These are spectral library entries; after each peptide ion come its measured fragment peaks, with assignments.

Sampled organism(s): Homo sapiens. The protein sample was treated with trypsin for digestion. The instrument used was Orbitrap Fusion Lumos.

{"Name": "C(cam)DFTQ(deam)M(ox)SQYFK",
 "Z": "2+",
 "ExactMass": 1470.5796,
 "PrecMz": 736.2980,
 "peakList": {"120.081": [22, "imm. F"],"129.103": [11, "y1-H2O"],"130.086": [9, "y1-NH3"],"133.043": [28, "a1"],"147.113": [20, "y1"],"157.061": 9,"175.120": 10,"185.056": 29,"230.060": 29,"232.076": 14,"248.071": [15, "a2"],"258.056": [7, "b2-H2O"],"259.040": 8,"276.066": [100, "b2"],"294.183": [30, "y2"],"312.179": 10,"363.142": 9,"395.141": [12, "a3"],"423.136": [39, "b3"],"440.238": 7,"457.248": [24, "y3"],"474.179": 10,"506.174": [8, "b4-H2O"],"672.341": [20, "y5"],"673.336": 11,"700.394": 11,"727.856": 8,"755.377": [13, "y6-CH4SO"],"819.378": [18, "y6"],"828.455": 7,"884.425": [19, "y7-CH4SO"],"885.474": 53,"948.424": [29, "y7"],"985.474": [33, "y8-CH4SO"],"998.561": 23,"1049.473": [36, "y8"],"1132.545": [21, "y9-CH4SO"],"1196.543": [25, "y9"],"1240.666": 9,"1247.576": [8, "y10-CH4SO"]}}
Assignment confidence: very strong, 98%